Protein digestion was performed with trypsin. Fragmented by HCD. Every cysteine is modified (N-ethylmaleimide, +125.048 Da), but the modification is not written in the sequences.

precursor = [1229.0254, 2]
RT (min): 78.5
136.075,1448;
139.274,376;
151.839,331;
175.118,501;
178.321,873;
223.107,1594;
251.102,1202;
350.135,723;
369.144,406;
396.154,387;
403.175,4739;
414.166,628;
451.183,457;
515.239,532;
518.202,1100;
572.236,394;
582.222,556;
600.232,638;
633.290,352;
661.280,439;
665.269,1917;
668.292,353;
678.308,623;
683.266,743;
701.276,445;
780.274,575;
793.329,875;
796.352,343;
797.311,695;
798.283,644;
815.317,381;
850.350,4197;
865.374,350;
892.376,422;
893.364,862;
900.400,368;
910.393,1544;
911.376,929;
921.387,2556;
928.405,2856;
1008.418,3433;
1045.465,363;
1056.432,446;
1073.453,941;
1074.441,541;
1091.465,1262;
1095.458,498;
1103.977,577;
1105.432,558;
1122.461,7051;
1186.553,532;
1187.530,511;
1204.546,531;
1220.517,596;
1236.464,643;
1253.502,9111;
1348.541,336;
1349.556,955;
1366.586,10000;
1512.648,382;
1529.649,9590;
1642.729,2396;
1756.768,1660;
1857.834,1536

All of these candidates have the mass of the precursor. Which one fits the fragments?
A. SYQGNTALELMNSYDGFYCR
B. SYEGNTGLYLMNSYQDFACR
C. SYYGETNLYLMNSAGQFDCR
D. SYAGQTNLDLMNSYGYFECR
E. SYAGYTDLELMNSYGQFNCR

Answer C: SYYGETNLYLMNSAGQFDCR.

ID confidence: very strong
Identified fragments: {"immonium Y": 136.08, "y1": 175.12, "a2": 223.11, "b2": 251.10, "int(YGE)": 350.14, "b3-18": 396.15, "y2": 403.18, "b3": 414.17, "int(YGET)": 451.18, "y3": 518.20, "a5": 572.24, "b5-18": 582.22, "b5": 600.23, "y4": 665.27, "b6-18": 683.27, "b6": 701.28, "y5": 793.33, "b7-18": 797.31, "b7": 815.32, "y6": 850.35, "b8-18": 910.39, "b8-17": 911.38, "y7": 921.39, "b8": 928.41, "y8": 1008.42, "b9-18": 1073.45, "b9-17": 1074.44, "b9": 1091.47, "y18-17^2": 1095.46, "y18^2": 1103.98, "y9-17": 1105.43, "y9": 1122.46, "b10-17": 1187.53, "b10": 1204.55, "parent-17^2": 1220.52, "y10-17": 1236.46, "y10": 1253.50, "y11-17": 1349.56, "y11": 1366.59, "y12": 1529.65, "y13": 1642.73, "y14": 1756.77, "y15": 1857.83}